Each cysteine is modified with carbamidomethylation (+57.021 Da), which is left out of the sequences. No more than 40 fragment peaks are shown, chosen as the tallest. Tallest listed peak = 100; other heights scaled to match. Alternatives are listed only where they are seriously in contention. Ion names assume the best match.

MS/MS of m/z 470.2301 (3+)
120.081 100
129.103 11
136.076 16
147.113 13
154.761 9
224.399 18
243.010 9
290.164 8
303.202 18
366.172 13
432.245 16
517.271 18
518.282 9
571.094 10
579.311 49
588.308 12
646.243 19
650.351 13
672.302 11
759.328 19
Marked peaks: [(120.081, "F immonium"), (129.103, "y1-H2O"), (136.076, "Y immonium"), (147.113, "y1"), (290.164, "y5²⁺"), (303.202, "y3"), (432.245, "y4"), (579.311, "y5"), (646.243, "b5"), (650.351, "y6"), (759.328, "b6")]
Best hit: YTHDELAFEGVK [99%]
PTMs: none; Elemental formula: C64H93N15O21; Explained intensity: 72%; Cleavages seen: 6 of 11; Order not fixed by the main ion series: Y1-E5, G10-V11

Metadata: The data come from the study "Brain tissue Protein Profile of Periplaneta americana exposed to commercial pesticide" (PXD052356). The sample was prepared from Periplaneta americana. Brain lysate in urea/thiourea buffer, TCEP/DTT reduction, trypsin digestion, desalting; EASY-nLC 1200 with PepMap C18 50 cm column, 60 min gradient; Q Exactive Plus Orbitrap, m/z 350-2000. Conditions of this sample: material: brain tissue; treatment: commercial pesticide (Laxman Rekha). The protease here was trypsin. Fragmented by HCD.